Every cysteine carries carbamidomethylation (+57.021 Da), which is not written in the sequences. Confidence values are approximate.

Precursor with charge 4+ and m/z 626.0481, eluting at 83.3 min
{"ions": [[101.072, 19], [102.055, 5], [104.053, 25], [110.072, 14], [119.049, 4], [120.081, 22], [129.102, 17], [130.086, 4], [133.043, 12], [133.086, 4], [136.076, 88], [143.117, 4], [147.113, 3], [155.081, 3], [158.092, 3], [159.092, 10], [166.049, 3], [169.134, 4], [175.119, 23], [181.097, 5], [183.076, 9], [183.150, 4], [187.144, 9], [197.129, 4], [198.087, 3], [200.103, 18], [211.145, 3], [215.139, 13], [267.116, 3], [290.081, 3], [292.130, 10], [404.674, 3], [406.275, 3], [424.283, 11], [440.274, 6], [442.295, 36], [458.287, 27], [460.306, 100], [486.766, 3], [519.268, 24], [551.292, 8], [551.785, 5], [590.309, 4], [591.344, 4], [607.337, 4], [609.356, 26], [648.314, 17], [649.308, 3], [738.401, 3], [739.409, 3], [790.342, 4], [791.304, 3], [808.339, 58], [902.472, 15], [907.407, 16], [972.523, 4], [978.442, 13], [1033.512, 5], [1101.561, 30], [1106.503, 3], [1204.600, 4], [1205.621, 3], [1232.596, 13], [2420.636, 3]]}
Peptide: AQSFRPLTAEMYQAVCEGTWR
Confidence: 0.99
PTMs: only the fixed ones
Chemical formula: C109H165N31O33S2
Precursor mass error: +0.2 ppm
Explained intensity: 58%
Bond coverage: 12 of 20
Protein: Long-chain fatty acid transport protein 5 (SLC27A5, Q9Y2P5)
Order taken from the database: A1-Q2, S3-R5, P6-A9, G18-W20
Explained peaks: imm Q (101.072), imm E (102.055), imm M (104.053), imm F (120.081), imm C(cam) (133.043), imm Y (136.076), y1-NH3 (158.092), imm W (159.092), y1 (175.119), b2-NH3 (183.076), PL-CO internal (183.150), LT-CO internal (187.144), LT-H2O internal (197.129), b2 (200.103), PL internal (211.145), LT internal (215.139), CE internal (290.081), YQ internal (292.130), y6++ (404.674), b9++ (486.766), y4 (519.268), b10++ (551.292), b5 (590.309), y5 (648.314), y6 (808.339), y7 (907.407), b9 (972.523), y8 (978.442), b10 (1101.561), y9 (1106.503), b11 (1232.596)

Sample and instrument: Sample species: Homo sapiens. Sample conditions: material: liver tissue; method: LC-MS/MS, Q Exactive HF. Digestion enzyme: trypsin. Fragmentation method: HCD.